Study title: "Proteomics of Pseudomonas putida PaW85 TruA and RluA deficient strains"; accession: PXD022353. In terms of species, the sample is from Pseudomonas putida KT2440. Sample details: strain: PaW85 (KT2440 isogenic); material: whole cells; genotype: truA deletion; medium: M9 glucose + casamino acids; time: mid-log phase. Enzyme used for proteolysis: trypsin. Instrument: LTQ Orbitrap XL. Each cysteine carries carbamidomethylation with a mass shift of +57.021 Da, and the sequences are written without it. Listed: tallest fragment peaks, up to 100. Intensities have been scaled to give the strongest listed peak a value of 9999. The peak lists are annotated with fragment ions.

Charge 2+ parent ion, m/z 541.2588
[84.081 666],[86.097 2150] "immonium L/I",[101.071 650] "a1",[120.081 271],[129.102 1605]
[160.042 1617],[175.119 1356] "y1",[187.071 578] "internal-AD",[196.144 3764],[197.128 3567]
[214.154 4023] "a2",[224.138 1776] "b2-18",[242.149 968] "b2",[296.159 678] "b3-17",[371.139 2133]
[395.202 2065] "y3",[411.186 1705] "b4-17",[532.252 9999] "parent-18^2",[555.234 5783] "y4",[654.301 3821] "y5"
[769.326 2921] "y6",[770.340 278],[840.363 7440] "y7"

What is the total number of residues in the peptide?
Length: 9 residues.

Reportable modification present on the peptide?
None to report.

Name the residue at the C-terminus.
Arginine, symbol R.

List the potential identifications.
QLADVCGYR
P(correct): 0.99

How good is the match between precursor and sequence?
Error in ppm: +0.8 (calculated m/z 541.2584).

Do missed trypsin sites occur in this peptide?
None.

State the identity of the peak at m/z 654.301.
Ion: y5. m/z: 654.301. Corresponds to the last 5 residues (VCGYR), charge 1+.

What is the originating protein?
Shikimate 5-dehydrogenase (PP_3768, Q88GF6), residues 161 to 169.